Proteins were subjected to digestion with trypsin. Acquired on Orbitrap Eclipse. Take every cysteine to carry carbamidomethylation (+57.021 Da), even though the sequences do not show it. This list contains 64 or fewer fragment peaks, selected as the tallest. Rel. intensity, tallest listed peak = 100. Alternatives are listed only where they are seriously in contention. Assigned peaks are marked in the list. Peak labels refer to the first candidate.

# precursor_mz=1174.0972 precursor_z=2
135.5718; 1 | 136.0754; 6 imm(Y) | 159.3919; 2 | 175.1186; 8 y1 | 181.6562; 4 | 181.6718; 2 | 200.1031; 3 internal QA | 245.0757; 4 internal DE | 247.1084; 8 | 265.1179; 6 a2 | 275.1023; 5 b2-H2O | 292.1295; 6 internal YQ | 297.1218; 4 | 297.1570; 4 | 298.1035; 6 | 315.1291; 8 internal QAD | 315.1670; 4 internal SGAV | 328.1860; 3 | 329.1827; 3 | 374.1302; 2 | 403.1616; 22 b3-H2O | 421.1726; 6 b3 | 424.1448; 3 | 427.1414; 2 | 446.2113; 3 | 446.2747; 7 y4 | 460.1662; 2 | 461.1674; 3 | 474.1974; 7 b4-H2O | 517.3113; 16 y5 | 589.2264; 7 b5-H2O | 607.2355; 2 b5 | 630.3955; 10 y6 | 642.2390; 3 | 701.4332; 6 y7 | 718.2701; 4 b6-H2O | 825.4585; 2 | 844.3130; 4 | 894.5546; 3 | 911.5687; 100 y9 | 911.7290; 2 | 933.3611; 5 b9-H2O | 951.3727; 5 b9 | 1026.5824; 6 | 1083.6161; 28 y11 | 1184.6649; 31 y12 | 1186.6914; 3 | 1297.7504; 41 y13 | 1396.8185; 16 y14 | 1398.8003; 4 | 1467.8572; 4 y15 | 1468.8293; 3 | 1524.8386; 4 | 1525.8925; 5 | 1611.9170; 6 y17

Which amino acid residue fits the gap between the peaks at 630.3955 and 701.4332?
The match is alanine (A): gap 71.0377, residue mass 71.0371.

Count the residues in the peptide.
The peptide has 23 residues.

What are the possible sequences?
EYQADESGAVLTGDPLALASALR
Match confidence: 99%
Next best: none

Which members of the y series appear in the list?
y1, y4, y5, y6, y7, y9, y11, y12, y13, y14, y15 and y17.

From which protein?
Protease HtpX homolog (htpX, P9WHS5), residues 206 to 228.

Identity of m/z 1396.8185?
Identity of m/z 1396.8185: y14 - the last 14 residues (VLTGDPLALASALR), charge 1+.